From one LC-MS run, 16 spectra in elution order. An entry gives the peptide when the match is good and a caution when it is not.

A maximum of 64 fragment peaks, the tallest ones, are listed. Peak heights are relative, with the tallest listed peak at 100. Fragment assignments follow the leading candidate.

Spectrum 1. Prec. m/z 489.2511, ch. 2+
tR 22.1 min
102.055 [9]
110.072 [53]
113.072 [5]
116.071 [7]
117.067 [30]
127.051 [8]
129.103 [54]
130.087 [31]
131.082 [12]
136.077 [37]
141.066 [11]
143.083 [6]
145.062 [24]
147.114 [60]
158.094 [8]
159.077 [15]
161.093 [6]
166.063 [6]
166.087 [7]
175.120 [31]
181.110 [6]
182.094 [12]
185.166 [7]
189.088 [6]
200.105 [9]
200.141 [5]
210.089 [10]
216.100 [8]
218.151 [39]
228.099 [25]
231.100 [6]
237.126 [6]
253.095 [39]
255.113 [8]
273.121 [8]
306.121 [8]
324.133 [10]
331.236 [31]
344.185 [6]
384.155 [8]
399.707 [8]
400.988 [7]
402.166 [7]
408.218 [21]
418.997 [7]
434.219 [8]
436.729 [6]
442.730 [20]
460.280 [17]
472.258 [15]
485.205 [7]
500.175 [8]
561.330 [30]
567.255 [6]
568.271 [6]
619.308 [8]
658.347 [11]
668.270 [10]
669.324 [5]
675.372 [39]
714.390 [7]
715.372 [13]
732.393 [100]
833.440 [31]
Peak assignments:
- 102.055: Imm-E
- 117.067: a2
- 127.051: b2-H2O
- 129.103: y1-H2O
- 130.087: y1-NH3
- 131.082: internal TG-CO
- 141.066: internal TG-H2O
- 145.062: b2
- 147.114: y1
- 159.077: internal TG
- 161.093: internal ST-CO
- 189.088: internal ST
- 200.141: y2-H2O
- 216.100: internal NT
- 218.151: y2
- 228.099: b3-H2O
- 231.100: internal TE
- 255.113: internal TGN-H2O
- 273.121: internal TGN
- 331.236: y3
- 344.185: internal TEL
- 402.166: internal GNTE
- 408.218: y8-H2O^2+
- 460.280: y4
- 561.330: y5
- 658.347: y6-NH3
- 675.372: y6
- 715.372: y7-NH3
- 732.393: y7
- 833.440: y8
Proposed sequence: GSTGNTELAK
Chance of being right: 99%
Modifications: none | Error: +5.2 ppm | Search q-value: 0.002 | From protein: Cytochrome c oxidase subunit 4 (780848, Q1HQ98)

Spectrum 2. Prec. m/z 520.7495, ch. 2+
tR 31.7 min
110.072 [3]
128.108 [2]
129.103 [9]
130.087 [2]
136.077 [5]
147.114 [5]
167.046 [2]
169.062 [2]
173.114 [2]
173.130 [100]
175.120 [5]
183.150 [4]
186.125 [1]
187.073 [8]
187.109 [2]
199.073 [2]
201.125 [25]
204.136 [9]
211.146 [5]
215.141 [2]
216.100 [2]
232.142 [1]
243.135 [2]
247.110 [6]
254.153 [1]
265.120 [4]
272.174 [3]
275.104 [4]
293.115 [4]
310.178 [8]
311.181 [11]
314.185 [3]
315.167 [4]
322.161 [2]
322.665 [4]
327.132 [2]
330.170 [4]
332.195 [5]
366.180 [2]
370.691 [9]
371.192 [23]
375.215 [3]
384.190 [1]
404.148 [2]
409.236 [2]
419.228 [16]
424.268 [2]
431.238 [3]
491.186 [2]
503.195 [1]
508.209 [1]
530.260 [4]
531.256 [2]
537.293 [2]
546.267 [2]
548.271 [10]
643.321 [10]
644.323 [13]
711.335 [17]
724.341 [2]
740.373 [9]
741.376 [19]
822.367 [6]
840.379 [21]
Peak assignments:
- 129.103: y1-H2O
- 130.087: y1-NH3
- 136.077: Imm-Y
- 147.114: y1
- 173.130: a2
- 186.125: y2-H2O
- 187.109: y2-NH3
- 201.125: b2
- 204.136: y2
- 215.141: internal LE-CO
- 216.100: internal SQ
- 243.135: internal LE
- 265.120: internal EY-CO
- 275.104: internal EY-H2O
- 293.115: internal EY
- 314.185: y3-H2O
- 315.167: y3-NH3
- 330.170: b3
- 332.195: y3
- 419.228: y4
- 508.209: internal YESQ
- 530.260: y5-H2O
- 548.271: y5
- 711.335: y6
- 822.367: y7-H2O
- 840.379: y7
Proposed sequence: SLEYESQGK
Chance of being right: 99%
Modifications: none | Error: +2.2 ppm | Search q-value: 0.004

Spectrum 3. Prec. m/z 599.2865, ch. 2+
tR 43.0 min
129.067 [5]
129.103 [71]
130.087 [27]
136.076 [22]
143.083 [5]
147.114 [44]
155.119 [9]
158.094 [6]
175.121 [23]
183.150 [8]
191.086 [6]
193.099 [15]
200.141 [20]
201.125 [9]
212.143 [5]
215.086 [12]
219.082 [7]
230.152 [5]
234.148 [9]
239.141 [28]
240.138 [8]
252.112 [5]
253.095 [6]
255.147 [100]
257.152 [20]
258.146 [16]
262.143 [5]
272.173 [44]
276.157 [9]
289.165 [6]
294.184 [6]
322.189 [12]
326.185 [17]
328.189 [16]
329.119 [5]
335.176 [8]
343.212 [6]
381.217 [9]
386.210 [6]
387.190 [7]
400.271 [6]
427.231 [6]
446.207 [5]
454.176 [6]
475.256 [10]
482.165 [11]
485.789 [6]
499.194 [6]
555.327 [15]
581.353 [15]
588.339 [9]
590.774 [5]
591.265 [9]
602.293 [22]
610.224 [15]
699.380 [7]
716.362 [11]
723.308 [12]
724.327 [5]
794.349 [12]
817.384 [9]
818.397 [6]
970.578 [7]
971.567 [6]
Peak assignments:
- 129.103: y1-H2O
- 130.087: y1-NH3
- 147.114: y1
- 258.146: y2-H2O
- 276.157: y2
- 386.210: y3-H2O
- 387.190: y3-NH3
- 427.231: y7^2+
- 475.256: y4
- 482.165: b4
- 588.339: y5
- 590.774: parent-NH3^2+
- 610.224: b5
- 723.308: b6
- 794.349: b7
Proposed sequence: DDNHQLAQEK
Chance of being right: 90%
Modifications: none | Error: +13.6 ppm | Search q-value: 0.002

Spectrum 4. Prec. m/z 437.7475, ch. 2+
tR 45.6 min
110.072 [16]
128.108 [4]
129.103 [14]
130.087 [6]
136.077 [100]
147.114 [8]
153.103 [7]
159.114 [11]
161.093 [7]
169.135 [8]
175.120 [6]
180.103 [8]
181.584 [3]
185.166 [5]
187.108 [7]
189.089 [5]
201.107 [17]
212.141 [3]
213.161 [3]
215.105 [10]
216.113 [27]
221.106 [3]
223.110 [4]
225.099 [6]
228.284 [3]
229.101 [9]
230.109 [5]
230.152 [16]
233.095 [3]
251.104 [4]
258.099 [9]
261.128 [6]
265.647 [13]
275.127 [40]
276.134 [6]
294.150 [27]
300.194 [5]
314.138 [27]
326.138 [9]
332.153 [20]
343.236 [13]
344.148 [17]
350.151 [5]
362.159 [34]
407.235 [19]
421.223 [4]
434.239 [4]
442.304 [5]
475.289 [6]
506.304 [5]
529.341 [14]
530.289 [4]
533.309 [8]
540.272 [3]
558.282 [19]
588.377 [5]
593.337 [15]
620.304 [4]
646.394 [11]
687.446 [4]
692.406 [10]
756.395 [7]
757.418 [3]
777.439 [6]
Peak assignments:
- 175.120: y1
- 201.107: a2
- 229.101: b2
- 434.239: y4
- 533.309: y5
- 646.394: y6
- 777.439: y7
Proposed sequence: PMIVASTR
Chance of being right: 85%
Modifications: none | Error: +7.1 ppm | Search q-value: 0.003

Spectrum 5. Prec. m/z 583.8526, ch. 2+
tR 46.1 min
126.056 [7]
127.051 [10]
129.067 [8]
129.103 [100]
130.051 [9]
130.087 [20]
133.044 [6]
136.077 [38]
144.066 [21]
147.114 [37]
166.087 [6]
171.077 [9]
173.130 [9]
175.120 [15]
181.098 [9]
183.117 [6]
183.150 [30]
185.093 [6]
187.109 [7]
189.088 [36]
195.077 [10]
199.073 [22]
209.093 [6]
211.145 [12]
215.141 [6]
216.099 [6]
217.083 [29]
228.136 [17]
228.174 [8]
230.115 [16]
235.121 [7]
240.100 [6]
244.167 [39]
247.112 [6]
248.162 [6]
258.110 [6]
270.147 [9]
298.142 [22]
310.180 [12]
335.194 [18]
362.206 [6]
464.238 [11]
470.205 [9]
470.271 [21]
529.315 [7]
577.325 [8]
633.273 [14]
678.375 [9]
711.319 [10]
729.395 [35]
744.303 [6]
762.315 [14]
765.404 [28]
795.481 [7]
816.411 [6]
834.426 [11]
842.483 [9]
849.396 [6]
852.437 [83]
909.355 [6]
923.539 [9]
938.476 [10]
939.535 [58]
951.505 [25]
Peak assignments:
- 175.120: y1
- 211.145: b2-NH3
- 228.174: b2
- 470.271: y9^2+
- 529.315: y5
- 729.395: y7
- 842.483: y8
- 939.535: y9
Proposed sequence: KVPIAQ[Deamidated]TGPVR
Chance of being right: 95%
Modifications: deamidation on Q6 | Error: +7.5 ppm | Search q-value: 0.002

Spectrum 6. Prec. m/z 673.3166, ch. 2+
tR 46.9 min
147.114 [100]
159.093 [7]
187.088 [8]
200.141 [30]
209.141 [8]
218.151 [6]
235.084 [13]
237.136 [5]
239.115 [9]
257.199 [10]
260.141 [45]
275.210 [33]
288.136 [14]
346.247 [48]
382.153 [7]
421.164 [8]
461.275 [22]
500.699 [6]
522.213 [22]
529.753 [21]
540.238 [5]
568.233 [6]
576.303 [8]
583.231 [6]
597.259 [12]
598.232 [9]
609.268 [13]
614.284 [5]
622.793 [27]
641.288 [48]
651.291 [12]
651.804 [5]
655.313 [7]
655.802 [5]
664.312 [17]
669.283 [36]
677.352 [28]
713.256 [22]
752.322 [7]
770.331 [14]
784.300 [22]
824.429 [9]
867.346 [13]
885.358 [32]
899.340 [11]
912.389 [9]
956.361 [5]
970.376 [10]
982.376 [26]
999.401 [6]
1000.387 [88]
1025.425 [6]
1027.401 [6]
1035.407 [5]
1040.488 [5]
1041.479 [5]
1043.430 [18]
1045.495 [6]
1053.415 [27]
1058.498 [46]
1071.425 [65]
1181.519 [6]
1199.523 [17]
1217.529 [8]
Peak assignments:
- 147.114: y1
- 159.093: Imm-W
- 200.141: internal AK
- 235.084: internal D[Dehydrated]H
- 257.199: y2-H2O
- 260.141: a2
- 275.210: y2
- 288.136: b2
- 346.247: y3
- 382.153: internal D[Dehydrated]HF
- 421.164: internal WD[Dehydrated]H
- 461.275: y4
- 500.699: b8^2+
- 522.213: b4
- 529.753: y9^2+
- 568.233: internal WD[Dehydrated]HF
- 576.303: y5
- 614.284: y10-NH3^2+
- 622.793: y10^2+
- 641.288: a5
- 664.312: parent-H2O^2+
- 669.283: b5
- 677.352: y6
- 752.322: b6-H2O
- 770.331: b6
- 867.346: b7-H2O
- 885.358: b7
- 982.376: b8-H2O
- 1000.387: b8
- 1040.488: y9-H2O
- 1041.479: y9-NH3
- 1043.430: a9
- 1053.415: b9-H2O
- 1058.498: y9
- 1071.425: b9
- 1181.519: b10-H2O
- 1199.523: b10
Proposed sequence: TWD[Dehydrated]HFTDDAKK
Chance of being right: 90%
Modifications: dehydration on D3 | Error: +6.5 ppm | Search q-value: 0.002 | From protein: Egg-specific protein (693022, Q17219)

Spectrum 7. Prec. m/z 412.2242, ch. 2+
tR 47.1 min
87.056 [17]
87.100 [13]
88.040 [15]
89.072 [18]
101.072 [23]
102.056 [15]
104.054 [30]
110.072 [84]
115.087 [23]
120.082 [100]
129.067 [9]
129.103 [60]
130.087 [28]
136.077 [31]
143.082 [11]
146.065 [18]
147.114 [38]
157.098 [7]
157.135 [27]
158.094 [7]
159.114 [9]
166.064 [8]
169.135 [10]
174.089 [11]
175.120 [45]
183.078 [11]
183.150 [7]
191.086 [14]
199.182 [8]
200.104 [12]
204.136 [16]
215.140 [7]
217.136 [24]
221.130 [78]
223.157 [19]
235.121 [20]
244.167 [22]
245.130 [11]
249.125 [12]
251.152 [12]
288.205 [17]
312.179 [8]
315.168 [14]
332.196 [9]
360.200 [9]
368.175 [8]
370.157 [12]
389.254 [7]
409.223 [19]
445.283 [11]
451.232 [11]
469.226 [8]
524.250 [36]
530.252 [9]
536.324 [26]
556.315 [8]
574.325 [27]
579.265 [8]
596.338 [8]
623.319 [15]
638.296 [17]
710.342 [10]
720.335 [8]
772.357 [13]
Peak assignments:
- 101.072: Imm-Q
- 102.056: Imm-E
- 120.082: Imm-F
- 129.103: y1-H2O
- 130.087: y1-NH3
- 147.114: y1
- 204.136: y2
- 221.130: a2
- 249.125: b2
- 315.168: y3-NH3
- 332.196: y3
- 445.283: y4
- 556.315: y5-H2O
- 574.325: y5
Proposed sequence: TFELQGK with an M+1 precursor
Chance of being right: 99%
Modifications: none | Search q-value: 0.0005

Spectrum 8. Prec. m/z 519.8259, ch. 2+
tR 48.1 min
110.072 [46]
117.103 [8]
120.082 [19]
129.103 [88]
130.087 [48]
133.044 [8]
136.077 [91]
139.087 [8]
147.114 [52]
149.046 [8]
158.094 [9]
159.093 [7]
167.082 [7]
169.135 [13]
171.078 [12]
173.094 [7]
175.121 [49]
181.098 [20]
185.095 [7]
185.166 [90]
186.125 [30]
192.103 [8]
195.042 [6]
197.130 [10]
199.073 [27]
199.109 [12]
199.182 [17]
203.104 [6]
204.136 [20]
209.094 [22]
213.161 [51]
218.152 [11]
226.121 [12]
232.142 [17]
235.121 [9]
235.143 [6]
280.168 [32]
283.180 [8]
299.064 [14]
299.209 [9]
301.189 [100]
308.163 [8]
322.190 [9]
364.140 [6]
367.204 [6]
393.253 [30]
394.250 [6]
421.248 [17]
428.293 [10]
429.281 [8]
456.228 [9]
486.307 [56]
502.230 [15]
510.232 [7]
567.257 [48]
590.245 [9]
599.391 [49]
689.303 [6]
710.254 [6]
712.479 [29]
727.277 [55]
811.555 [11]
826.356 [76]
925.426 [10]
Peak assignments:
- 129.103: y1-H2O
- 130.087: y1-NH3
- 147.114: y1
- 186.125: y2-H2O
- 199.109: a2
- 204.136: y2
- 209.094: b2-H2O
- 235.143: y5-NH3^2+
- 283.180: y3-H2O
- 299.209: internal LGK
- 301.189: y3
- 308.163: b3-H2O
- 421.248: b4-H2O
- 429.281: y4
- 486.307: y5
- 599.391: y6
- 712.479: y7
Proposed sequence: EPVLLGKPGK with an M+1 precursor
Chance of being right: 99%
Modifications: none | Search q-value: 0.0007

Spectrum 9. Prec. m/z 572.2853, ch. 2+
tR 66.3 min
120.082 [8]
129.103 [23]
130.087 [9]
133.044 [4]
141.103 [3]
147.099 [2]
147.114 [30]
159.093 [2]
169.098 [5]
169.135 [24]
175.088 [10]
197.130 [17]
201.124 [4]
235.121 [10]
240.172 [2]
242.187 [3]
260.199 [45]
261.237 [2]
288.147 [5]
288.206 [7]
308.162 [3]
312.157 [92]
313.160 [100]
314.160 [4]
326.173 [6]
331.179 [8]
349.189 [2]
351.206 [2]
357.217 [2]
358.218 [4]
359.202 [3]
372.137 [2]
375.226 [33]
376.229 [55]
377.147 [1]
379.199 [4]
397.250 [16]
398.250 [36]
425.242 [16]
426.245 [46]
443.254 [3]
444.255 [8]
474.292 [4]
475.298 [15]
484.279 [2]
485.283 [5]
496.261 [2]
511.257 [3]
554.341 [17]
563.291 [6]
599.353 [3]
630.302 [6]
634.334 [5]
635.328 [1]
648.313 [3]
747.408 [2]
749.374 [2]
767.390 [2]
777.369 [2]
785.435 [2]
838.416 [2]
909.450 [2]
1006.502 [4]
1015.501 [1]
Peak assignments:
- 120.082: Imm-F
- 129.103: y1-H2O
- 130.087: y1-NH3
- 147.114: y1
- 159.093: Imm-W
- 235.121: b2
- 288.147: b3-H2O
- 331.179: y2-H2O
- 349.189: y2
- 496.261: y3
- 630.302: b6-H2O
- 648.313: b6
- 777.369: b7-H2O
- 838.416: y6
- 909.450: y7
- 1006.502: y8
Proposed sequence: HPALNDFW[Oxidation]K
Chance of being right: 40%

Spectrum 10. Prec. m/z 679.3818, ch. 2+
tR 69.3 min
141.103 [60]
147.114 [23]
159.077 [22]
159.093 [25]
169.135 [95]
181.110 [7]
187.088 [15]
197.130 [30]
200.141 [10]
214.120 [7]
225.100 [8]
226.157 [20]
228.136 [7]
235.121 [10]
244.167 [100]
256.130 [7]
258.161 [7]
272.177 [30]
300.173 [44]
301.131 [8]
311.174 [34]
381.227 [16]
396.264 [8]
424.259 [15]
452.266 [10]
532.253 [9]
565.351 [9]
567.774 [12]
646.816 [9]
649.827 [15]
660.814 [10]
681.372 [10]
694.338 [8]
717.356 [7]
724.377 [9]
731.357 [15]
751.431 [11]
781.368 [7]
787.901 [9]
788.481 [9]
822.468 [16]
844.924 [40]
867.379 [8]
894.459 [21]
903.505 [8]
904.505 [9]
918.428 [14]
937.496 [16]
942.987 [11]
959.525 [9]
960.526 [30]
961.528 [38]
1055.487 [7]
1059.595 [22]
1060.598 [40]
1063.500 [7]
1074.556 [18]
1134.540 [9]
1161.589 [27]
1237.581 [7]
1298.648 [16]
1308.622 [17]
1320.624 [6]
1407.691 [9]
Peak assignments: nothing assigned
Proposed sequence: unknown

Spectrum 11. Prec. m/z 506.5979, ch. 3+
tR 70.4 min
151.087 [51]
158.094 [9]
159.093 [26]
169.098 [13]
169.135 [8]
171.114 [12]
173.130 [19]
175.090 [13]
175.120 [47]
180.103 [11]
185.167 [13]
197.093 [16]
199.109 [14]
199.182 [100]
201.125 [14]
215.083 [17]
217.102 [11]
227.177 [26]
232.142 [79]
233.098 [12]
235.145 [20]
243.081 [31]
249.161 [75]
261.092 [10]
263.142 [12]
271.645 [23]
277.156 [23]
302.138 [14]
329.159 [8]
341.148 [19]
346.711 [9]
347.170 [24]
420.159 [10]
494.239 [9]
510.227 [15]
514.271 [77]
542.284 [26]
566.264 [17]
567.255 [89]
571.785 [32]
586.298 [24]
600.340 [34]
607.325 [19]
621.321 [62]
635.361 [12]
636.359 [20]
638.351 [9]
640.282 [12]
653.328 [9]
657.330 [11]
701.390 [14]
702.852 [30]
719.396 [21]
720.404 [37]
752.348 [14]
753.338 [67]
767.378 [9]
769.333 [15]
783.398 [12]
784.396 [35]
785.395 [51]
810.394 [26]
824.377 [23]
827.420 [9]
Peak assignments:
- 158.094: y1-NH3
- 175.120: y1
- 249.161: a2
- 271.645: y5^2+
- 277.156: b2
- 302.138: internal VDS
- 329.159: y6^2+
- 514.271: y10^2+
- 542.284: y5
- 571.785: y11^2+
- 621.321: y12^2+
- 640.282: y6-NH3
- 702.852: y13^2+
- 810.394: y8-NH3
- 827.420: y8
Proposed sequence: IYVDSIGLDGD[Dehydrated]GRR
Chance of being right: 85%
Modifications: dehydration on D11 | Error: +5.6 ppm | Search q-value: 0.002

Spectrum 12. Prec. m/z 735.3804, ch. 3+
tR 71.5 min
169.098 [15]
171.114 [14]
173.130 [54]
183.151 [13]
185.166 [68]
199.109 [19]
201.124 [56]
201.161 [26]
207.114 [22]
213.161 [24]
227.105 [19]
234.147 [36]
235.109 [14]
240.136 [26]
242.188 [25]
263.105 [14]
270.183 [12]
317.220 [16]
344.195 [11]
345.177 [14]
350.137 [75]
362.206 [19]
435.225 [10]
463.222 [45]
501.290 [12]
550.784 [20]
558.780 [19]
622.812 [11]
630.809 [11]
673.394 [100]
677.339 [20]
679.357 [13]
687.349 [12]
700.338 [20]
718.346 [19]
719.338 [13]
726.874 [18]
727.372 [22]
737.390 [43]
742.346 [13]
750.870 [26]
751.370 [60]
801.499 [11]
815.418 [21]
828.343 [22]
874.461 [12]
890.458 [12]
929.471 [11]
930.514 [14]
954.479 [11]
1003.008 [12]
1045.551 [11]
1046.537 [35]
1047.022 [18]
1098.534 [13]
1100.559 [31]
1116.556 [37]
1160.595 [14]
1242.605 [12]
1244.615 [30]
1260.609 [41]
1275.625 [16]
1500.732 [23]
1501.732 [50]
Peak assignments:
- 173.130: a2
- 201.124: b2
- 234.147: y2
- 344.195: y3-H2O
- 345.177: y3-NH3
- 350.137: internal SFD
- 362.206: y3
- 435.225: a4
- 463.222: b4
- 673.394: y6
- 742.346: y13-NH3^2+
- 750.870: y13^2+
- 801.499: y7
- 1045.551: y9
- 1160.595: y10
- 1500.732: y13
Proposed sequence: ISFDLKPENN[Deamidated]DEKPTIQSK
Chance of being right: 85%
Competing matches: ISFDLKPEN[Deamidated]NDEKPTIQSK, probability 5%
Modifications: deamidation on N10 | Error: +8.4 ppm | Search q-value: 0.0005

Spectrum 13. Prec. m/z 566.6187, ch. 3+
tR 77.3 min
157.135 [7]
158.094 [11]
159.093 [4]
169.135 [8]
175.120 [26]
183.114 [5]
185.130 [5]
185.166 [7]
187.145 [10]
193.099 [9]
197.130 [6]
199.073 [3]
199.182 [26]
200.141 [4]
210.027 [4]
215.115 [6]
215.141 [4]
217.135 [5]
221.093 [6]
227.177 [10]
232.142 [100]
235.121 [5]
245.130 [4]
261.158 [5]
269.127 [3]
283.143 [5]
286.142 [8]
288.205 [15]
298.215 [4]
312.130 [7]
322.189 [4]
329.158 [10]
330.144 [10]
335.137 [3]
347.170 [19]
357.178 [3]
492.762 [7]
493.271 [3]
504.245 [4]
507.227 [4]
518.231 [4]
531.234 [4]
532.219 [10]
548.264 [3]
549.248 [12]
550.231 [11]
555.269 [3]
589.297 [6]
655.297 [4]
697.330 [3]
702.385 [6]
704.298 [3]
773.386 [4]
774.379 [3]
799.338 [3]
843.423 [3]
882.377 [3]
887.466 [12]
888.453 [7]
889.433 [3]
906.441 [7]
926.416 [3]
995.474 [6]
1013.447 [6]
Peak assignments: nothing assigned
Proposed sequence: not identified

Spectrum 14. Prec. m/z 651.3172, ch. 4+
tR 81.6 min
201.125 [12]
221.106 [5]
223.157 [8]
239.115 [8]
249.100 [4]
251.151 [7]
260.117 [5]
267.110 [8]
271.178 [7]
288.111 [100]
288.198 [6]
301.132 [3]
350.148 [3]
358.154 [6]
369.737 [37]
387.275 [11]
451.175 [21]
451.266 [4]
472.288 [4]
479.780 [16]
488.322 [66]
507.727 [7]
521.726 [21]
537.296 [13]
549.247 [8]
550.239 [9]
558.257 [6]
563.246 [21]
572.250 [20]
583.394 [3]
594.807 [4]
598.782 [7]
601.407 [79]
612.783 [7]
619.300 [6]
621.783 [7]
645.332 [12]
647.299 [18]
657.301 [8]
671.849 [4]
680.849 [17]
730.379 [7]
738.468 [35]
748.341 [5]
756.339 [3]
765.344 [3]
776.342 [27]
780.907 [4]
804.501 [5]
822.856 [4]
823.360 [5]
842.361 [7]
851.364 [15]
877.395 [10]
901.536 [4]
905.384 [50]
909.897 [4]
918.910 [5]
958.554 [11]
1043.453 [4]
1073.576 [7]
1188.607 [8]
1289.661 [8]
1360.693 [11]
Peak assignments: nothing assigned
Proposed sequence: unidentified

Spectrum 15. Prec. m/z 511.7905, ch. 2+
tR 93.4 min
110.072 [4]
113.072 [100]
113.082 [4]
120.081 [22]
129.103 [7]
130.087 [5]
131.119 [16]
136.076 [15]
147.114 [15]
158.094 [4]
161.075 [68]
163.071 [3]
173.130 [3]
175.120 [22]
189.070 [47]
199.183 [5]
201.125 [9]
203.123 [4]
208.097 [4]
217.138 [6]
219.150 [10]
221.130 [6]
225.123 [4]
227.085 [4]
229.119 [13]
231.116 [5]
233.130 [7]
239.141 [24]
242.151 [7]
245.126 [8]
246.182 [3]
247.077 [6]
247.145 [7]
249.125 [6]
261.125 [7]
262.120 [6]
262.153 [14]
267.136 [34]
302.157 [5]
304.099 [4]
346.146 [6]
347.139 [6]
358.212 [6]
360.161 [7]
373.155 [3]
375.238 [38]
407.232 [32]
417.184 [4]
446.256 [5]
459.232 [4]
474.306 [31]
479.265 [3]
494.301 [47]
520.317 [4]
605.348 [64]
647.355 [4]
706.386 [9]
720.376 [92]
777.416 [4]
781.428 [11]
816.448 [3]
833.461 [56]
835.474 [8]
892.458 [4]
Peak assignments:
- 120.081: Imm-F
- 129.103: y1-H2O
- 130.087: y1-NH3
- 147.114: y1
- 225.123: b2-NH3
- 242.151: b2
- 407.232: y3
- 520.317: y4
- 781.428: y6
- 892.458: y7-NH3
Proposed sequence: LQFNIP[Oxidation]FK
Chance of being right: 40%

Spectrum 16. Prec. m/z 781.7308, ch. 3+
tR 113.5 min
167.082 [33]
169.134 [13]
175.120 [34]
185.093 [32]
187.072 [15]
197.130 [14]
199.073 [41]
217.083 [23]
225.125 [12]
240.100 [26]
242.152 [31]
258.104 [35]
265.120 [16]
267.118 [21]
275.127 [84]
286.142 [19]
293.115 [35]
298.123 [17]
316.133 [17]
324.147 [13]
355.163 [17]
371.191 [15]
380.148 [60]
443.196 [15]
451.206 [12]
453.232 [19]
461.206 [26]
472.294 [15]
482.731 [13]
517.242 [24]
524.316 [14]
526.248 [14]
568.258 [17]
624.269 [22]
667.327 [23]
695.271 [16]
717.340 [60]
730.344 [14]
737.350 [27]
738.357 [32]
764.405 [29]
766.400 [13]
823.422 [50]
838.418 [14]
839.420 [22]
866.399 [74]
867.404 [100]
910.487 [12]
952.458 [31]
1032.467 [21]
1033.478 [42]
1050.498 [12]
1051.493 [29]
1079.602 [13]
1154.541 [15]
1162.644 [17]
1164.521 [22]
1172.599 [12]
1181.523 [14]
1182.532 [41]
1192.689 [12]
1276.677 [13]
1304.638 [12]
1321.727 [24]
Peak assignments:
- 175.120: y1
- 453.232: y3
- 568.258: y4
- 667.327: y5
- 764.405: b6
- 766.400: y6
- 823.422: y7
- 952.458: y8
Proposed sequence: KYEPVFPAADTGLEGVVDFMR with an M+2 precursor
Chance of being right: 90%
Modifications: none | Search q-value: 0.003 | From protein: Meiosis regulator and mRNA stability factor 1 (A0A8R2C5W3)

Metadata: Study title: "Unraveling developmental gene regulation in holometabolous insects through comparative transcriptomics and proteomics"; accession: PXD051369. The specimen is from Bombyx mori. The sample: material: whole animal; time: egg, freshly laid (white); stage: egg. Cleavage enzyme: trypsin. For these measurements the instrument was Orbitrap Exploris 480 and fragmentation was done by HCD.